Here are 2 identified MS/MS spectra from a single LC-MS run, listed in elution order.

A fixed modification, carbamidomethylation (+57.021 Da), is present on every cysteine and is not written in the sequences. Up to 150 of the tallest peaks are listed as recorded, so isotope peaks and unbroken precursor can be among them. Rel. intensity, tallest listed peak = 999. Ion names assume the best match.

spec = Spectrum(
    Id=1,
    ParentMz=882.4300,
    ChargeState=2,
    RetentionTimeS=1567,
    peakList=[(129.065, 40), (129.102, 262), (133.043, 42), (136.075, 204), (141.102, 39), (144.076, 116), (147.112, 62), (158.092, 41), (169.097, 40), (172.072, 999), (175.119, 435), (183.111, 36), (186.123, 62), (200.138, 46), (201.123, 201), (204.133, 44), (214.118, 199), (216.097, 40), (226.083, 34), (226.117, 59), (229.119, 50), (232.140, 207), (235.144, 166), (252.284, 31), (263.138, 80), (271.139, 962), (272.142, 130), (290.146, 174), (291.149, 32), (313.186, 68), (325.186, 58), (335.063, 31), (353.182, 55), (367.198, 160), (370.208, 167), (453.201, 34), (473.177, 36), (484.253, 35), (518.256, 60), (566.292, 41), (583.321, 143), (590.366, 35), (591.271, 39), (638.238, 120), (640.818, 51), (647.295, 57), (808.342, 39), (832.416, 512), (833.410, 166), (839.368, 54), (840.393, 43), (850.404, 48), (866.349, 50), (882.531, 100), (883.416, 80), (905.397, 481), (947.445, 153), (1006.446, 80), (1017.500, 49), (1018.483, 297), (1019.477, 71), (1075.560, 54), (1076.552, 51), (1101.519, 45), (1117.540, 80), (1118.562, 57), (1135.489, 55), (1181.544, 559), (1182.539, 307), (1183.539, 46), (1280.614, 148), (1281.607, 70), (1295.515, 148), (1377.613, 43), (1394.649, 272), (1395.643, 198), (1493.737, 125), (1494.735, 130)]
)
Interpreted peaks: y1 175.119; y2 290.146; y4 518.256; y5 647.295; y7 832.416; y8 947.445; y9 1018.483; y10 1181.544; y10^2 591.271; y11 1280.614; y11^2 640.818; y12 1394.649; y13 1493.737; b1 172.072; b2 271.139; b3 370.208; b4 484.253; b5 583.321; y1-17 158.092; y12-17 1377.613; b3-17 353.182; b5-17 566.292; a1 144.076; int(GK) 186.123; int(EV-28) 201.123; int(VN) 214.118; int(EV) 229.119; int(VY-28) 235.144; int(VY) 263.138; int(VVN) 313.186; imm. Y 136.075; b2+i 272.142; y2+i 291.149; y10+i 1182.539; y10+2i 1183.539; y11+i 1281.607; y12+i 1395.643; y13+i 1494.735
Best candidate: [+43.0058]-QVVNVYADGKEVEDR [99%]

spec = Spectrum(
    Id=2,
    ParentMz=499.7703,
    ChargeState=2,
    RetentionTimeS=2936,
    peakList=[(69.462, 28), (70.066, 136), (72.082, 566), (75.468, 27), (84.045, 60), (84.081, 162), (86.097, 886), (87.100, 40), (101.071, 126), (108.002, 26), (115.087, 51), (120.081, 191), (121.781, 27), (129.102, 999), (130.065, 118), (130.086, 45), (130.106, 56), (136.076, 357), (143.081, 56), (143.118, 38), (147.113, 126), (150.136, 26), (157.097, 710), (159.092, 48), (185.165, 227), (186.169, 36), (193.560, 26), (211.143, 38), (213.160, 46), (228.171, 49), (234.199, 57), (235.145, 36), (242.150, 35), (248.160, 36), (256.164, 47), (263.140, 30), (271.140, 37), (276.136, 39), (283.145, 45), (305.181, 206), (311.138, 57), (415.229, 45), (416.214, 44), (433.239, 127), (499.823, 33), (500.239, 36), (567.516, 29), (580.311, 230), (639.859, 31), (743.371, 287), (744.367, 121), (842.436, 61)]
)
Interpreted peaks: y1 147.113; y2 248.160; y3 305.181; y4 433.239; y5 580.311; y6 743.371; y7 842.436; b1 157.097; b2 256.164; y1-17 130.086; y4-18 415.229; y4-17 416.214; a1 129.102; a2 228.171; int(VY-28) 235.145; int(VY) 263.140; int(FQ) 276.136; int(YF-28) 283.145; int(YF) 311.138; imm. V 72.082; imm. Q-17 84.045; imm. K-17 84.081; imm. L/I 86.097; imm. Q 101.071; imm. F 120.081; imm. Y 136.076; imm. L/I+i 87.100; a1+i 130.106
Best candidate: [+43.0058]-LVYFQGTK [99%]
Protein match: Dipeptidyl peptidase 9 (DPP9, Q86TI2)
Residues: 512-519
Protein's organism: Homo sapiens

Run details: Sampled organism(s): Homo sapiens. Sample details: material: lung tissue; clinical group: lung squamous cell carcinoma tumor; method: label-free LC-MS/MS, Q Exactive, basic reversed-phase fractionation; fraction: bRPLC fraction 12. Digestion: trypsin. The fragmentation method was HCD.